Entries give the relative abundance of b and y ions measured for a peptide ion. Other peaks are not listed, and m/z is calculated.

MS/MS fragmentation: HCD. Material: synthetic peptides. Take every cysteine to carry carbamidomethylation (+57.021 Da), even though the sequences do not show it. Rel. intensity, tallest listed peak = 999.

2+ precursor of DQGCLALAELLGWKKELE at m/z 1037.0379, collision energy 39
1428.810 [16] y12
1315.726 [54] y11
1244.688 [40] y10
1115.646 [48] y9
1002.562 [75] y8
958.430 [26] b9
889.478 [162] y7
832.456 [90] y6
829.387 [23] b8
758.350 [52] b7
646.377 [460] y5
645.266 [129] b6
574.229 [94] b5
518.282 [417] y4
461.145 [277] b4
390.187 [21] y3
301.114 [612] b3
261.145 [77] y2
244.093 [999] b2
148.060 [96] y1

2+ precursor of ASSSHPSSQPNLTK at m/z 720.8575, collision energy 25
1294.602 [61] b13
1193.555 [118] b12
1108.575 [27] y10
1080.470 [38] b11
971.516 [999] y9
874.463 [54] y8
869.375 [151] b9
787.431 [27] y7
741.316 [20] b8
700.399 [15] y6
685.339 [39] y13(2+)
654.284 [18] b7
647.805 [79] b13(2+)
641.823 [108] y12(2+)
598.307 [67] y11(2+)
597.281 [69] b12(2+)
572.340 [168] y5
567.252 [22] b6
554.791 [135] y10(2+)
540.739 [53] b11(2+)
470.199 [553] b5
361.245 [41] y3
248.160 [135] y2
159.076 [17] b2
147.113 [54] y1

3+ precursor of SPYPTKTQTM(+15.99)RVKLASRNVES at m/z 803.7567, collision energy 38
1113.089 [118] y19(2+)
1102.621 [84] y10
1031.557 [438] y18(2+)
1003.553 [118] y9
983.031 [172] y17(2+)
932.507 [95] y16(2+)
875.458 [128] y8
868.460 [215] y15(2+)
859.967 [66] b15(2+)
817.936 [70] y14(2+)
762.374 [153] y7
629.865 [62] y11(2+)
445.208 [50] b4
348.155 [203] b3
185.092 [999] b2

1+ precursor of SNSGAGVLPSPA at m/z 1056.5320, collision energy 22
870.432 [440] b10
855.457 [70] y10
783.400 [41] b9
768.425 [44] y9
711.404 [41] y8
686.347 [999] b8
640.366 [72] y7
573.263 [190] b7
484.277 [549] y5
474.194 [14] b6
371.193 [346] y4
187.108 [36] y2

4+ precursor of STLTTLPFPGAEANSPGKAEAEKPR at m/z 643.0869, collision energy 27
1354.707 [4] y13
1084.061 [10] y21(2+)
1082.595 [10] y10
1033.537 [11] y20(2+)
1015.546 [3] b10
985.497 [4] b20(2+)
976.995 [347] y19(2+)
928.469 [55] y18(2+)
861.472 [6] b8
854.934 [953] y17(2+)
806.408 [132] y16(2+)
800.426 [19] y7
794.420 [7] y23(3+)
777.897 [44] y15(2+)
756.725 [16] y22(3+)
742.379 [73] y14(2+)
729.389 [10] y6
723.043 [10] y21(3+)
714.403 [15] b7
689.360 [276] y20(3+)
677.857 [83] y13(2+)
651.666 [678] y19(3+)
642.339 [60] y12(2+)
619.315 [83] y18(3+)
617.350 [62] b6
600.346 [44] y5
585.317 [27] y11(2+)
570.292 [999] y17(3+)
541.801 [46] y10(2+)
529.309 [7] y4
518.934 [9] y15(3+)
504.266 [23] b5
452.241 [8] y13(3+)
403.219 [62] b4
400.717 [5] y7(2+)
400.267 [22] y3
302.171 [32] b3
272.172 [10] y2
189.087 [88] b2

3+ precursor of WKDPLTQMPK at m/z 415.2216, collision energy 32
929.476 [6] y8
869.452 [7] b7
814.449 [56] y7
717.396 [25] y6
640.345 [23] b5
604.312 [433] y5
527.261 [129] b4
503.265 [94] y4
430.208 [208] b3
407.728 [19] y7(2+)
375.206 [258] y3
371.200 [12] b6(2+)
315.182 [66] b2
302.660 [22] y5(2+)
264.134 [11] b4(2+)
244.166 [999] y2
215.608 [13] b3(2+)
158.094 [6] b2(2+)
147.113 [183] y1

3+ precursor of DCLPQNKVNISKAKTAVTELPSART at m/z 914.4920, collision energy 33
1344.748 [112] y13
1273.711 [164] y12
1177.164 [592] y22(2+)
1145.616 [640] y11
1064.608 [106] y20(2+)
1044.568 [374] y10
1007.586 [108] y19(2+)
973.531 [321] y9
943.539 [118] y18(2+)
874.463 [567] y8
798.930 [165] b14(2+)
773.415 [228] y7
736.925 [69] y14(2+)
644.373 [319] y6
637.359 [129] y12(2+)
531.289 [419] y5
389.149 [117] b3
276.065 [999] b2

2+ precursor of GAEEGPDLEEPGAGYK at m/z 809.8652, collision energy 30
1361.622 [81] y13
1232.579 [464] y12
1175.558 [425] y11
1078.505 [97] y10
963.478 [176] y9
850.394 [397] y8
769.336 [29] b8
721.352 [257] y7
616.793 [87] y12(2+)
592.309 [999] y6
588.283 [254] y11(2+)
495.256 [45] y5
444.173 [69] b5
438.235 [23] y4
387.151 [84] b4
367.198 [163] y3
310.176 [61] y2
258.108 [234] b3
147.113 [106] y1
129.066 [216] b2

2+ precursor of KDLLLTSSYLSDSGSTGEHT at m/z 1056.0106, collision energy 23
1427.592 [237] y14
1134.641 [458] b10
1090.465 [651] y11
1021.556 [472] b9
996.481 [999] b19(2+)
977.381 [787] y10
934.450 [196] y18(2+)
890.349 [294] y9
775.322 [649] y8
771.461 [216] b7
688.290 [221] y7
684.429 [424] b6
583.381 [856] b5
470.297 [498] b4
357.213 [425] b3
257.124 [507] y2
244.129 [184] b2

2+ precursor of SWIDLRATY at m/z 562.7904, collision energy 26
1037.542 [6] y8
943.500 [84] b8
851.462 [999] y7
842.452 [40] b7
771.415 [27] b6
738.378 [559] y6
623.351 [194] y5
615.314 [6] b5
519.274 [35] y8(2+)
510.267 [63] y4
502.230 [26] b4
472.253 [28] b8(2+)
426.235 [41] y7(2+)
421.730 [7] b7(2+)
387.203 [63] b3
386.211 [3] b6(2+)
354.166 [7] y3
283.129 [31] y2
274.119 [821] b2
182.081 [78] y1

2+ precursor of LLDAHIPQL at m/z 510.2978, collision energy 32
906.504 [75] y8
888.494 [228] b8
793.420 [201] y7
760.435 [48] b7
678.393 [39] y6
663.382 [595] b6
607.356 [29] y5
550.298 [999] b5
470.297 [69] y4
453.756 [28] y8(2+)
444.751 [110] b8(2+)
413.239 [17] b4
357.213 [603] y3
342.202 [50] b3
260.160 [80] y2
227.175 [276] b2
132.102 [306] y1